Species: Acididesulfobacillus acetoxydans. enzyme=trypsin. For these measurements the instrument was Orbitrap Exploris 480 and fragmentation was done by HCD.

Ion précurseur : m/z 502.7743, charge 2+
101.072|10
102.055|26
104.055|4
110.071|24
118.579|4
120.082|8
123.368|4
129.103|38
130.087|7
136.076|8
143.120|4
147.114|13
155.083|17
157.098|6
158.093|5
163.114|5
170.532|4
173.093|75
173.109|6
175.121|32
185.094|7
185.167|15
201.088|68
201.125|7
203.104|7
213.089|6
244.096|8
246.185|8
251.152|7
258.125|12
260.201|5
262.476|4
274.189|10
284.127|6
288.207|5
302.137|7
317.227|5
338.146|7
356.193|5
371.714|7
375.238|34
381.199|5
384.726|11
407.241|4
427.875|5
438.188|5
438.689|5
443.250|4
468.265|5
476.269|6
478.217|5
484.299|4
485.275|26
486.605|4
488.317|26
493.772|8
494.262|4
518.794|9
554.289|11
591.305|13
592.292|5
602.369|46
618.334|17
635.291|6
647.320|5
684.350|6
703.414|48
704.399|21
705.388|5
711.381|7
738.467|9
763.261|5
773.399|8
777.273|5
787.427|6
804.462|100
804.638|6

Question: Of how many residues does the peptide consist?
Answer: Residues: 9.

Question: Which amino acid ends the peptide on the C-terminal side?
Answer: Arginine, i.e. R.

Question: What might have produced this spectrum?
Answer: AETTNISIR
Chance of being right: 0.99
Could also be: none

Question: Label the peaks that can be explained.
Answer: 804.462 [y(7)]; 173.093 [a(2)]; 201.088 [b(2)]; 703.414 [y(6)]; 602.369 [y(5)]; 375.238 [y(3)]; 175.121 [y(1)]; 488.317 [y(4)]; 102.055 [imm E]; 493.772 [precursor-H2O^2+]; 201.125 [int. IS]; 302.137 [b(3)]; 185.094 [int. TT-H2O]; 203.104 [int. TT]; 787.427 [y(7)-NH3]; 284.127 [b(3)-H2O]; 288.207 [y(2)]; 158.093 [y(1)-NH3]; 494.262 [precursor-NH3^2+]

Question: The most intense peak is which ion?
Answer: m/z 804.462 is y(7): the last 7 residues (TTNISIR), charge 1+.

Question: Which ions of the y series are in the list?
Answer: y1, y2, y3, y4, y5, y6 and y7.

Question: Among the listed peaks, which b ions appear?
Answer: b2 and b3.

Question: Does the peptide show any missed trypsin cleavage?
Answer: None were missed.